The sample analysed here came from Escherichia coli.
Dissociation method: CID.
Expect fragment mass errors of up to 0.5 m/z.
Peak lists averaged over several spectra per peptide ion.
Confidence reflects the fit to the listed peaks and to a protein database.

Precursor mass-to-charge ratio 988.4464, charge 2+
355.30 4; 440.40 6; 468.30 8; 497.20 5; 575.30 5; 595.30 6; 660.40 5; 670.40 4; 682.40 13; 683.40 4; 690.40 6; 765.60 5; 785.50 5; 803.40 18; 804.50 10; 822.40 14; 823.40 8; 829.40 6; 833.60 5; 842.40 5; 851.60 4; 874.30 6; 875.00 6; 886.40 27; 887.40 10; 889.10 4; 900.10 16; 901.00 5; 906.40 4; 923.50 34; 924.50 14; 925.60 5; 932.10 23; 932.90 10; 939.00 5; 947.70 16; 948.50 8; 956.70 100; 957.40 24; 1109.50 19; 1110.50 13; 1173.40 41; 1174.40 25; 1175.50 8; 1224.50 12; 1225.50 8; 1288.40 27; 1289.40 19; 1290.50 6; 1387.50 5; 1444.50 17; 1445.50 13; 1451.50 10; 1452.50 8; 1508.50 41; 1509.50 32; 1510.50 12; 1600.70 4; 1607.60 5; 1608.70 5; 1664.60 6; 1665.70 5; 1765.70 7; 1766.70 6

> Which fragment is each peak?
y4 at 595.30, y5 at 682.40, y6 at 829.40, y7 at 886.40, y9 at 1173.40, y10 at 1288.40, y11 at 1451.50, y12 at 1508.50, y13 at 1607.60, y14 at 1664.60, y15 at 1765.70, y16^2+ at 932.10, b5 at 468.30, b8 at 803.40, y15-18^2+ at 874.30, b7-18 at 670.40, a6 at 497.20, a7 at 660.40, y5 isotope at 683.40, b8 isotope at 804.50, y7 isotope at 887.40, y9 isotope at 1174.40, y10 isotope at 1289.40, y11 isotope at 1452.50, y12 isotope at 1509.50, y13 isotope at 1608.70, y14 isotope at 1665.70, y15 isotope at 1766.70

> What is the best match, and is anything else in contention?
LPTGVGYDWTGM(ox)SYQER 99%

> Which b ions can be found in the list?
b5 and b8.

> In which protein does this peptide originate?
Multidrug efflux pump subunit AcrB (acrB, P31224), residues 851 to 867.

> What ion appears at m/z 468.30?
The peak at m/z 468.30 comes from b5, that is, the first 5 residues (LPTGV), charge 1+.